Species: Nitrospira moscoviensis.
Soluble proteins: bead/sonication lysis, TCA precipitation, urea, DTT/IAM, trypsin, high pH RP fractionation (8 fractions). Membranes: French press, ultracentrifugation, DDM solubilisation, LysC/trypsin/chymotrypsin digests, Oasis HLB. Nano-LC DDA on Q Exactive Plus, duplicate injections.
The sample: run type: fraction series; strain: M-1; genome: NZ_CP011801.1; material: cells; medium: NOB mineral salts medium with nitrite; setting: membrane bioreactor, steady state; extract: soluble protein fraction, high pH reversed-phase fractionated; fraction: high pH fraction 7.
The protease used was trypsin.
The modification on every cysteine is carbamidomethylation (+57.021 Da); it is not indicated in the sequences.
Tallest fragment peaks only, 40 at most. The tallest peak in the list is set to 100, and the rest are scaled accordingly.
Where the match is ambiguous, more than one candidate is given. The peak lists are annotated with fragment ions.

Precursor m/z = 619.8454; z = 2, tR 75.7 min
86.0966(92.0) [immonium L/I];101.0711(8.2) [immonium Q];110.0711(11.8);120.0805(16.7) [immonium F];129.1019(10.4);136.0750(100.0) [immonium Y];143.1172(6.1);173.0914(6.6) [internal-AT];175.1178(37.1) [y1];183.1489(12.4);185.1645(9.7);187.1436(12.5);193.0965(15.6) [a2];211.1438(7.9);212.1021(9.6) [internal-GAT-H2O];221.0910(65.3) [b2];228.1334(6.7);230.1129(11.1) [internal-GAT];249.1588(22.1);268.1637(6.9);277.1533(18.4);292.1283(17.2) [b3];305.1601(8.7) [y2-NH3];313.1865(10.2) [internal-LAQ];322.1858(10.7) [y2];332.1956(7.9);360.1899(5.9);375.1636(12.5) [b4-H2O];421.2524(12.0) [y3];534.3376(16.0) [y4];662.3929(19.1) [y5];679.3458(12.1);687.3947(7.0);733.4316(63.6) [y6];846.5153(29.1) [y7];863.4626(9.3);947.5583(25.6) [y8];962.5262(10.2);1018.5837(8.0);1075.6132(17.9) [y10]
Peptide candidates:
1) YGATLAQIVFR 99%
Elemental formula: C58H91N15O15 | Calculated monoisotopic mass: 1237.6819 Da | Precursor mass error: -4.6 ppm | Explained intensity: 77% | Bonds covered: 10 of 10 | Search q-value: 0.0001 | Protein match: Putative 2,5-diketo-D-gluconic acid reductase (NITMOv2_2022, A0A0K2GC65) | Organism: Nitrospira moscoviensis | Neutral mass: 1237.676 Da | Residues the ladder does not order: none